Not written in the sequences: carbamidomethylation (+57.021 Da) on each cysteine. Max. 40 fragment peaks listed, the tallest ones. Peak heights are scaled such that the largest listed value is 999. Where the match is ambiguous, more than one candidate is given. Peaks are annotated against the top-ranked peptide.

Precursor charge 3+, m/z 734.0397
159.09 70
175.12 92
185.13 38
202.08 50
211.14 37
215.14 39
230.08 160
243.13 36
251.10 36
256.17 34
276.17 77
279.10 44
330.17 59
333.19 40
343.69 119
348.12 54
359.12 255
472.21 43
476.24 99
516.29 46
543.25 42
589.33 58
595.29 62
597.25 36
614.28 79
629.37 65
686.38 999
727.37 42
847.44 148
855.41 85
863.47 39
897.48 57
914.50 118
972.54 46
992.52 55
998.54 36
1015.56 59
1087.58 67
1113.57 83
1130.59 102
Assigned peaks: 175.12: y1+, 276.17: y2+, 476.24: y4+, 589.33: y5+, 686.38: y6+, 343.69: y6++, 914.50: y8+, 1015.56: y9+, 1130.59: y10+, 230.08: b2+, 359.12: b3+, 472.21: b4+, 543.25: b5+, 614.28: b6+, 727.37: b7+, 897.48: y8-NH3+, 998.54: y9-NH3+, 1113.57: y10-NH3+, 597.25: b6-NH3+, 202.08: a2+, 185.13: internal-LA, 211.14: internal-PL, 215.14: internal-TL, 243.13: internal-EL, 256.17: internal-LAA
Leading candidate: NDELAALETLDTGK[Carbamyl]PLAETR
How sure: very likely, 90%
Calculated mass: 2199.1019 Da; Error: -2.1 ppm; Matched intensity: 75%; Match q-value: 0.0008; Protein match: NAD/NADP-dependent betaine aldehyde dehydrogenase (betB, Q9HTJ1); Protein positions: 83-102

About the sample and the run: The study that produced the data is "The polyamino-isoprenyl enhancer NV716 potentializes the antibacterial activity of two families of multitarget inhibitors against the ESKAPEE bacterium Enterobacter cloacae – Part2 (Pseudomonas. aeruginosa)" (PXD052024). This one is from Pseudomonas aeruginosa BWHPSA046. Lysate (1 mg/mL) incubated with CyC32yne 200 µM or DMSO overnight; click reaction with desthiobiotin-PEG3-azide; acetone precipitation; streptavidin enrichment; in-gel trypsin digestion; nanoLC-MS/MS on Q Exactive Plus (HCD). Experimental condition: strain: PAO1; material: total cell lysate; extract: streptavidin enrichment of desthiobiotin-clicked proteins. The protease used was trypsin. The peptides were measured on Q Exactive Plus. Fragment m/z values are singly charged equivalents where a charge could be assigned, and as recorded otherwise.